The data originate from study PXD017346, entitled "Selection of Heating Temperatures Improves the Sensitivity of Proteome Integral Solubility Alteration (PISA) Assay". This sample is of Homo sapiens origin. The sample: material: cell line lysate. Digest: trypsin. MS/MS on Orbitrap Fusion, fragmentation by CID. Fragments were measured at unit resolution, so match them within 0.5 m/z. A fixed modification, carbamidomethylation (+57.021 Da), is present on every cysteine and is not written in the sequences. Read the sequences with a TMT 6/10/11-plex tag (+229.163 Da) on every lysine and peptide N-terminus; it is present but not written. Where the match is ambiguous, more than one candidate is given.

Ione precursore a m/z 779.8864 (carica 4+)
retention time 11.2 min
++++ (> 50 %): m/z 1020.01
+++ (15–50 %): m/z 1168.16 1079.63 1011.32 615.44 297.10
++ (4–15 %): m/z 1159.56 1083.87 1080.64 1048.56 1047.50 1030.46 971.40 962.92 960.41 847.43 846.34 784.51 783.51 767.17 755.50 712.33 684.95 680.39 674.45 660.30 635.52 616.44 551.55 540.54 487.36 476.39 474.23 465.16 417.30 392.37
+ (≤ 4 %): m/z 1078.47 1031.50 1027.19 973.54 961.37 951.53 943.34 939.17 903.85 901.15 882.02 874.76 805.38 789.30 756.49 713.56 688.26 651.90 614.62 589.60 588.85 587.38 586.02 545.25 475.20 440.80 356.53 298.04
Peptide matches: {"GSLQPAPAQPPGDPAAQASVSNGEDAGGGAGR": 0.90}
Chemical formula: C126[13C]4H207N40[15N]O48
Error: +1.4 ppm
Intensity explained: 39%
Backbone bonds with an ion: 13 of 31
Order taken from the database: G1-L3, P5-A6, P7-A8, P10-V20, G28-R32
Ion assignments: b6²⁺ at 392.37, y5 at 417.30, y6 at 474.23, y6 isotope at 475.20, b3 at 487.36, b9²⁺ at 540.54, y7 at 545.25, b4 at 615.44, b4 isotope at 616.44, y8 at 660.30, a6 at 755.50, b6 at 783.51, y9 at 789.30, y10 at 846.34, y10 isotope at 847.43, b8 at 951.53, y11 at 960.41, y11 isotope at 961.37, y12-NH3 at 1030.46, y12-NH3 isotope at 1031.50, y12 at 1047.50, y12 isotope at 1048.56, b9 at 1079.63, b9 isotope at 1080.64